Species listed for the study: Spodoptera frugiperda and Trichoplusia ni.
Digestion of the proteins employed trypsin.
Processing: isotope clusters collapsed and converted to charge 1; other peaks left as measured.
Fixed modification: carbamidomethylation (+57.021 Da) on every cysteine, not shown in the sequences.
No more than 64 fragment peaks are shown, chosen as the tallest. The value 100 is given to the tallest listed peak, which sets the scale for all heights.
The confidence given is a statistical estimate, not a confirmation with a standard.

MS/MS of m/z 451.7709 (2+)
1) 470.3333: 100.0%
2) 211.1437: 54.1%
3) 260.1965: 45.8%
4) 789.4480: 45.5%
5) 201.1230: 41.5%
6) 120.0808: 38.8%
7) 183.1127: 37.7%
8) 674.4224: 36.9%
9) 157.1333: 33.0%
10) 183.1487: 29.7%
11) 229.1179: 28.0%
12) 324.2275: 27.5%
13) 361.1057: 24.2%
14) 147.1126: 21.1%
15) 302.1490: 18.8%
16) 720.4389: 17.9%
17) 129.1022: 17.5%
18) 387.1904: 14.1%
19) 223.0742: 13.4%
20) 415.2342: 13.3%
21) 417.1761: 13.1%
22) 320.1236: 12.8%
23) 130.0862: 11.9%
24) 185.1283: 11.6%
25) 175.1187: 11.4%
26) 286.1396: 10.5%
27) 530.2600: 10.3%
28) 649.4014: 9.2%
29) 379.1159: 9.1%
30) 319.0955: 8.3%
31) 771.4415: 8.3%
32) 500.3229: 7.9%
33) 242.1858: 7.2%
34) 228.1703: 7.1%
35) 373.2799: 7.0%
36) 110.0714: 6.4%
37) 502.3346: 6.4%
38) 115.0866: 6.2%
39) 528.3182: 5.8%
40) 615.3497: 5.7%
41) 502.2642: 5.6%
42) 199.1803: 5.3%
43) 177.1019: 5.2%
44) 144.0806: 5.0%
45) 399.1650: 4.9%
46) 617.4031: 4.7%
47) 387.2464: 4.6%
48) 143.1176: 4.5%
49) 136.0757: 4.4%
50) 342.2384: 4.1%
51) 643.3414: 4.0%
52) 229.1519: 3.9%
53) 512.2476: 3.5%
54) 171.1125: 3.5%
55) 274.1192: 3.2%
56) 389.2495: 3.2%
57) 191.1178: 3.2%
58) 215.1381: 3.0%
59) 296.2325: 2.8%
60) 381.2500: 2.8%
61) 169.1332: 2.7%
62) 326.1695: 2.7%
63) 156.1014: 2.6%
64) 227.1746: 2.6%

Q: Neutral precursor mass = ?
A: 901.527 Da, calculated as (m/z − 1.00728) × 2.

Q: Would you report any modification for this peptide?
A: None.

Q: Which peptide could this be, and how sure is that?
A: LDGFPLLK - almost certain, 99%

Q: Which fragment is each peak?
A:
imm. F	120.0808
y1-H2O	129.1022
y1-NH3	130.0862
y1	147.1126
internal PL-CO	183.1487
internal LL-CO	199.1803
a2	201.1230
internal PL	211.1437
internal LL	227.1746
b2	229.1179
y2-H2O	242.1858
y2	260.1965
b3	286.1396
internal GFP	302.1490
internal DGF	320.1236
internal PLL	324.2275
y3	373.2799
internal GFPL	415.2342
internal DGFP	417.1761
y4	470.3333
a5	502.2642
b5-H2O	512.2476
b5	530.2600
a6	615.3497
y5	617.4031
b6	643.3414
y6	674.4224
y7-H2O	771.4415
y7	789.4480

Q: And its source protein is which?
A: Probable U2 small nuclear ribonucleoprotein A' (LOC126911930, A0A2H1VAT2, Spodoptera frugiperda), residues 57 to 64; the same sequence is also encoded elsewhere (other genes: 1).